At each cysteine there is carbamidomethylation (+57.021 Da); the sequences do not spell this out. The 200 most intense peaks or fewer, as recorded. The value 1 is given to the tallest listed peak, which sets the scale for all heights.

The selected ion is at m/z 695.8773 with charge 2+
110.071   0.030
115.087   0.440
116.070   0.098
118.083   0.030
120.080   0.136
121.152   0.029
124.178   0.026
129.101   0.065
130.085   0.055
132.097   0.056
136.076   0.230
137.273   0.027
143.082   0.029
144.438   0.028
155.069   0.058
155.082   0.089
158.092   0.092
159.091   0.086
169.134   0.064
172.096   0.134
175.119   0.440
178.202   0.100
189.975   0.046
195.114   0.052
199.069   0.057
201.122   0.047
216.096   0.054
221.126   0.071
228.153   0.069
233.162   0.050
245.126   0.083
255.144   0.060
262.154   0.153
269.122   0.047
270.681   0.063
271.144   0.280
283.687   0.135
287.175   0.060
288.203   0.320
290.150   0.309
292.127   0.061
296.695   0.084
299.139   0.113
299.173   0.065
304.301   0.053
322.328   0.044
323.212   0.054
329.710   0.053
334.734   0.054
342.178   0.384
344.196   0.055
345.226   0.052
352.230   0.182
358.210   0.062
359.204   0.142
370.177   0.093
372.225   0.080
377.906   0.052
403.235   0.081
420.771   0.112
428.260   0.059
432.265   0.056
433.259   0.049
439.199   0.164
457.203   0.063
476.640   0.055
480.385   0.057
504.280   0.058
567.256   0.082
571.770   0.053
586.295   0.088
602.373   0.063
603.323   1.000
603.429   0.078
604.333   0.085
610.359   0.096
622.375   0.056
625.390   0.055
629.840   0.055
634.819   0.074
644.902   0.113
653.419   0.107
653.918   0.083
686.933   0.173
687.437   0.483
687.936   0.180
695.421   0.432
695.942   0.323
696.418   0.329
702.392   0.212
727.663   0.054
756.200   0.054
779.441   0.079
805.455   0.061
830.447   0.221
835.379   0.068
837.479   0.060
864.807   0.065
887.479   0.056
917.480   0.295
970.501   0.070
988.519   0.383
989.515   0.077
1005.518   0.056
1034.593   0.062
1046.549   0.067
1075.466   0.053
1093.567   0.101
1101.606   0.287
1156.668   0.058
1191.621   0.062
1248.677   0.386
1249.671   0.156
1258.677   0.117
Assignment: (+28.03)-NFLASQVPFPSR
Posterior probability: 90%
Modifications: dimethylation on the N-terminus
Error: -0.3 ppm
Matched intensity: 40%
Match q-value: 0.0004
Protein: 3-hydroxyacyl-CoA dehydrogenase type-2 (Hsd17b10, O08756)
Organism: Mus musculus
Precursor neutral mass: 1389.740 Da
Order taken from the database: P8-F9
Annotated peaks: 175.119 -> y1 | 262.154 -> y2 | 359.204 -> y3 | 603.323 -> y5 | 702.392 -> y6 | 830.447 -> y7 | 917.480 -> y8 | 988.519 -> y9 | 1101.606 -> y10 | 1248.677 -> y11 | 143.082 -> b1 | 290.150 -> b2 | 403.235 -> b3 | 158.092 -> y1-NH3 | 245.126 -> y2-NH3 | 342.178 -> y3-NH3 | 586.295 -> y5-NH3 | 970.501 -> y9-H2O | 115.087 -> a1 | 216.096 -> int SQ | 344.196 -> int VPF | 120.080 -> Imm-F | 989.515 -> y9 isotope | 1249.671 -> y11 isotope

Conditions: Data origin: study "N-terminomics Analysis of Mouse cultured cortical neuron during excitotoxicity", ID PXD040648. Taxonomy: Mus musculus. The study asks which neuronal proteins are proteolytically processed during glutamate-induced excitotoxicity, using N-terminomics (TAILS) on cultured mouse cortical neurons. Untreated neurons and neurons treated with 100 µM glutamate, with or without 20 µM calpeptin, for 30 or 240 min were differentially dimethyl-labelled and combined 1:1, in three biological replicates. These runs appear to be fractions of a calpeptin plus glutamate, 240 min, replicate 3 mix. Conditions of this sample: strain: C57BL/6; material: primary cortical neurons (embryonic, 7 days in vitro); medium: neurobasal medium with B27; extract: N-terminal peptide enrichment (TAILS); fraction: fraction 1. Digestion was done with trypsin. Instrument = LTQ Orbitrap; fragmentation = HCD.